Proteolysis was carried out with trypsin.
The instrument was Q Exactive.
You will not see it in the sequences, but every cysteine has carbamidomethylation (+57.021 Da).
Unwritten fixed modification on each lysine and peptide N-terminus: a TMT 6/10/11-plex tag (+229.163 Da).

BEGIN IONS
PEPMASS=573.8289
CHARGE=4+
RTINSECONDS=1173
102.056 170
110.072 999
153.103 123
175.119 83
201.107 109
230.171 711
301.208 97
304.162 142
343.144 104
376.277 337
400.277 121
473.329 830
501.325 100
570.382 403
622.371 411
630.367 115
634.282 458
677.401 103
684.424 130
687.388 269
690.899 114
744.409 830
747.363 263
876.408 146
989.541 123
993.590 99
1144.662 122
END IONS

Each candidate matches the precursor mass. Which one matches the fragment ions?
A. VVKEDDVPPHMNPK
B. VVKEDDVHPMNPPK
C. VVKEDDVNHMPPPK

Answer: B
In terms of matched b and y ions, the counts are 4 for A, 7 for B and 5 for C.

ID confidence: very strong, 99%
Explained peaks: y1 376.277 | y2 473.329 | y3 570.382 | y4 684.424 | b6 1144.662 | b7^2+ 622.371 | b8^2+ 690.899 | internal PMN 343.144 | E immonium 102.056 | H immonium 110.072 | tag ion 230.171
Another precursor seems to contribute: AVTEGGVELSNEER (3+, m/z 573.63): y1 175.119 | y2 304.162 | b2 400.277 | b3 501.325 | b4 630.367 | y5 634.282 | b5 687.388 | b6 744.409 | y6 747.363 | y7 876.408